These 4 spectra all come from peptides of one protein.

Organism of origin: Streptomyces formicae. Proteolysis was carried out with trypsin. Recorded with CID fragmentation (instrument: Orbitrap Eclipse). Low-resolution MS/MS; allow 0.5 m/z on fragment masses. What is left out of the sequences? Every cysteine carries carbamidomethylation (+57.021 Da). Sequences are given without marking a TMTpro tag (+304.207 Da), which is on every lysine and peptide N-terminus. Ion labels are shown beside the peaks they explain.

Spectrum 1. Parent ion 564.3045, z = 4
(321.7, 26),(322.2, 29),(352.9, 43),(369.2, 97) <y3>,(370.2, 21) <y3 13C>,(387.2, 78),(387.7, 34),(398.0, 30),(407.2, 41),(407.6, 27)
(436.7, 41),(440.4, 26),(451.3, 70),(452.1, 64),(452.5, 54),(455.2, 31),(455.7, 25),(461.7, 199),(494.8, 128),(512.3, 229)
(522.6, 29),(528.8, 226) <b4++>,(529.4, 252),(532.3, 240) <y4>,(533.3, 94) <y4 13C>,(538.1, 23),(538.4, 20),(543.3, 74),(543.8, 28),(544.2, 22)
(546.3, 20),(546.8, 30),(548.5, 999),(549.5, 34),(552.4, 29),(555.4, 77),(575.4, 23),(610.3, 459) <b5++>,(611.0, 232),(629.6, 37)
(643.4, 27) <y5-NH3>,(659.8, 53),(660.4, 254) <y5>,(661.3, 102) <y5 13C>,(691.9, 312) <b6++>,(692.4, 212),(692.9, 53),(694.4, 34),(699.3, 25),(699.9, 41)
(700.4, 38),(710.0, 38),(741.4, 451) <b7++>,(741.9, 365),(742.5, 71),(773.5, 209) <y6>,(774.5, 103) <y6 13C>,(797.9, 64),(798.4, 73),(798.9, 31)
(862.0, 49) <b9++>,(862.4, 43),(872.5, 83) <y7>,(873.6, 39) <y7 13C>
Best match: GKDM[+15.9949]YYVIQYGHR
Probability: 99%
Lower-ranked matches: n/a

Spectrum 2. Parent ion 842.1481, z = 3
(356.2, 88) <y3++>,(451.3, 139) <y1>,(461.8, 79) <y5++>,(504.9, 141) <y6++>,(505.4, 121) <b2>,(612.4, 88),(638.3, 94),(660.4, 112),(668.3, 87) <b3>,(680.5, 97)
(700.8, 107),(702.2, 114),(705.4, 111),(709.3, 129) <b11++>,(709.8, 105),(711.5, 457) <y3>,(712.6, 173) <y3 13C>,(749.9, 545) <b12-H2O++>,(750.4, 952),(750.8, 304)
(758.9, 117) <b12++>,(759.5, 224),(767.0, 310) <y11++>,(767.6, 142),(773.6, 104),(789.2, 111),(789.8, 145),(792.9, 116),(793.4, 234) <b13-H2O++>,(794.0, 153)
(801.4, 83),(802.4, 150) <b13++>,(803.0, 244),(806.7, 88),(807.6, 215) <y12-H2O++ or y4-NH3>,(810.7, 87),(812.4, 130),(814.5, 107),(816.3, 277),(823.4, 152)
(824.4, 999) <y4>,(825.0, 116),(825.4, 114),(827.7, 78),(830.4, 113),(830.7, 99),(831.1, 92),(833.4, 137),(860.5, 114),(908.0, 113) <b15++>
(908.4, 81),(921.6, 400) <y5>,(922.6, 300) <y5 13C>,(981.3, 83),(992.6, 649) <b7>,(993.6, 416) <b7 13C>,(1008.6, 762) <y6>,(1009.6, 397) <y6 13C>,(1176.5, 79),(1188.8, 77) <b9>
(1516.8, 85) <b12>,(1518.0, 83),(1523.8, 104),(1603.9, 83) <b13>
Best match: EAYPAGVPVQTVSPLPYK
Probability: 99%
Lower-ranked matches: n/a

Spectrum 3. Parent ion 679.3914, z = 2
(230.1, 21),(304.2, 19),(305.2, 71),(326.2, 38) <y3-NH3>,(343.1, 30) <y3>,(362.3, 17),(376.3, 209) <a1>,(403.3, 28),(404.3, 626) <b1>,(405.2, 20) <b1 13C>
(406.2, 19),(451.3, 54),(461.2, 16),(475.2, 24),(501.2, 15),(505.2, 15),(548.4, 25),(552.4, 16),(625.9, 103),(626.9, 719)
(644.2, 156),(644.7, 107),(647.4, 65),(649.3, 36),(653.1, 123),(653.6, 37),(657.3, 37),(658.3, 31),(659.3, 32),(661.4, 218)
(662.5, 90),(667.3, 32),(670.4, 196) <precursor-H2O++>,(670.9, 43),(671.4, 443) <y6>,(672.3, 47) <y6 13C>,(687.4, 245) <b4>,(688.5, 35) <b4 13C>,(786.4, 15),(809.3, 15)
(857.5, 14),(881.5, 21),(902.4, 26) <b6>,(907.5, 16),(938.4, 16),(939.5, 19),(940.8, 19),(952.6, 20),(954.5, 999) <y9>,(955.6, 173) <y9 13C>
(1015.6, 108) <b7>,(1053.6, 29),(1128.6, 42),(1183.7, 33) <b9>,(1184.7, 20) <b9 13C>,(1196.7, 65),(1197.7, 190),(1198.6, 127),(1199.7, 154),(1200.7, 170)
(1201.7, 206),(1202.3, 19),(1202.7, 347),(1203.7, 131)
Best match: VPADSQLPAR
Probability: 99%
Lower-ranked matches: n/a

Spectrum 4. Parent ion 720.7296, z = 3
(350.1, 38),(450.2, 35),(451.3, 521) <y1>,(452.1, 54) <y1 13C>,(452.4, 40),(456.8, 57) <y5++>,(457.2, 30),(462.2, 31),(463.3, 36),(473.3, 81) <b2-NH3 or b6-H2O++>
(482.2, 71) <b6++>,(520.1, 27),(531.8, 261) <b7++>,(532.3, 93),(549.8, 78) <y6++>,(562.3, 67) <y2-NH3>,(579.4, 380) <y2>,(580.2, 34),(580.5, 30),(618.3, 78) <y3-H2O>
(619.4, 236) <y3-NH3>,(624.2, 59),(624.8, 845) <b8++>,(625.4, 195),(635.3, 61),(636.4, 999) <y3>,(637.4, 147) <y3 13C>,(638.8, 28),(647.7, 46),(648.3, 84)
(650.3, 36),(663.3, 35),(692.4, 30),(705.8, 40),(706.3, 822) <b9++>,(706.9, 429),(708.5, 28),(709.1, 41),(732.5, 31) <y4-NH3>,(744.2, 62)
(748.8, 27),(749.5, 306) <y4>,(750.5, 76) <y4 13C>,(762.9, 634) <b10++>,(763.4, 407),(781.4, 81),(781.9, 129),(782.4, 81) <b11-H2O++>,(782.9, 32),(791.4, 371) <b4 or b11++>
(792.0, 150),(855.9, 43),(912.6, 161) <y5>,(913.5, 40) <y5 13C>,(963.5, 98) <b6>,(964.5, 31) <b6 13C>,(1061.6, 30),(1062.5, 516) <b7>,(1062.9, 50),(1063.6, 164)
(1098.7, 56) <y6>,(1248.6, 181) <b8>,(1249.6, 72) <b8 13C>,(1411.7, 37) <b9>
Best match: QGDWTAVWYLGQK
Probability: 99%
Lower-ranked matches: n/a

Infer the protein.
N-acetylmuramoyl-L-alanine amidase (KY5_7686c, A0A291QMJ0).

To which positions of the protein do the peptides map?
VPADSQLPAR (131-140), QGDWTAVWYLGQK (533-545), EAYPAGVPVQTVSPLPYK (585-602), GKDMYYVIQYGHR (635-647).

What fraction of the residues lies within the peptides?
8% coverage, from 54 of 663 residues.